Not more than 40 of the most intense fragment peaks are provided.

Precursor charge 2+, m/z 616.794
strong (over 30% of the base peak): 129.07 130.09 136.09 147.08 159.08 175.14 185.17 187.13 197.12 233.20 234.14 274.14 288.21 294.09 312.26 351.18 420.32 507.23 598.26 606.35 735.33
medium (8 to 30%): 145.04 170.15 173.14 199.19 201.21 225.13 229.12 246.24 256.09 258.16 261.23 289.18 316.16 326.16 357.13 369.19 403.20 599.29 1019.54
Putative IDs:
* (-nh3)-QLSGEEVSWSK (high)
Mods: ammonia loss on the N-terminus
Matched intensity: 48%
Bond coverage: 9 of 10
Protein match: E3 ubiquitin-protein ligase HECTD3 (Hectd3, Q3U487)
Species: Mus musculus
Residues the ladder does not order: Q1-L2
Identified fragments: 129.07 y1-H2O | 147.08 y1 | 159.08 immonium W | 197.12 a2 | 225.13 b2 | 234.14 y2 | 294.09 b3-H2O | 312.26 b3 | 351.18 b4-H2O | 369.19 b4 | 403.20 y3-NH3 | 420.32 y3 | 507.23 y4 | 606.35 y5 | 735.33 y6

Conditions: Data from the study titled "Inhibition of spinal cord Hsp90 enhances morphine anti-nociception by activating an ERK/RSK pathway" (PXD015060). The sample comes from Mus musculus. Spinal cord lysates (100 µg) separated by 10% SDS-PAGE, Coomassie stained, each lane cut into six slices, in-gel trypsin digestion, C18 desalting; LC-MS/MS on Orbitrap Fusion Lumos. Acquired on Orbitrap Fusion Lumos. Fragment tolerance: 0.5 m/z.